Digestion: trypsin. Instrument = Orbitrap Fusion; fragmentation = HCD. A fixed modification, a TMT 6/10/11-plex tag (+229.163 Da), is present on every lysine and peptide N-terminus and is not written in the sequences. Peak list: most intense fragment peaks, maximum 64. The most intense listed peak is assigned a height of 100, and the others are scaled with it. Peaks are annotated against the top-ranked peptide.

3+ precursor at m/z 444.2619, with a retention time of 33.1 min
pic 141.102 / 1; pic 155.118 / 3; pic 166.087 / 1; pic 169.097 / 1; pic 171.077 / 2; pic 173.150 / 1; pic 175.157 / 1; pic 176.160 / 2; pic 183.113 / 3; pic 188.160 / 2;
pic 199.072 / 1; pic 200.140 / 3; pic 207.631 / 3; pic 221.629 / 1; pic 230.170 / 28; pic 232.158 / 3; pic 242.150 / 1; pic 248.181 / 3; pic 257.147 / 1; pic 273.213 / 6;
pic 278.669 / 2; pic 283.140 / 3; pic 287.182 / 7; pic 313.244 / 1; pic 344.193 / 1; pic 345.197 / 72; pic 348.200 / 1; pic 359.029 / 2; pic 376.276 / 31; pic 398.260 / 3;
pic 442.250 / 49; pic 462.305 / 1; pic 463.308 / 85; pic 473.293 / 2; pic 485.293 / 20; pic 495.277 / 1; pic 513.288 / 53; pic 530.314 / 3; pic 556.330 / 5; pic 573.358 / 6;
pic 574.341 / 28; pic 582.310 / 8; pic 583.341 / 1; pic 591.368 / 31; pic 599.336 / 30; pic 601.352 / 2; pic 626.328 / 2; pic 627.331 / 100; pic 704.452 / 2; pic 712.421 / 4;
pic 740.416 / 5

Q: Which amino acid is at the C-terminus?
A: Lysine, written K.

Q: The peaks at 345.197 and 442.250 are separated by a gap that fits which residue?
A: The gap equals 97.053 and corresponds to proline (P), which has a residue mass of 97.053.

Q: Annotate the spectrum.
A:
ion	m/z
b4+	627.331
y2+	463.308
b1+	345.197
b3+	513.288
b2+	442.250
y3+	591.368
y1+	376.276
a4+	599.336
whole tag	230.170
y3-NH3+	574.341
a3+	485.293
y3-H2O++	287.182
y3-H2O+	573.358
b5+	740.416
a5+	712.421
internal PAN	283.140
y2++	232.158
y4+	704.452
internal PA	169.097
b3-H2O+	495.277
internal IQ	242.150
internal PA-CO	141.102

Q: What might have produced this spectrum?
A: DPANIQSK [99%]

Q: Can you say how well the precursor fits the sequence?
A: The m/z should be 444.2625 in theory, so the error is -1.5 ppm.

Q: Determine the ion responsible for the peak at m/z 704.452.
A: m/z 704.452 is due to y4+, that is, the last 4 residues (IQSK), charge 1+.

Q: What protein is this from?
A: Spectrin alpha chain (alpha-Spec, P13395), residues 1529 to 1536.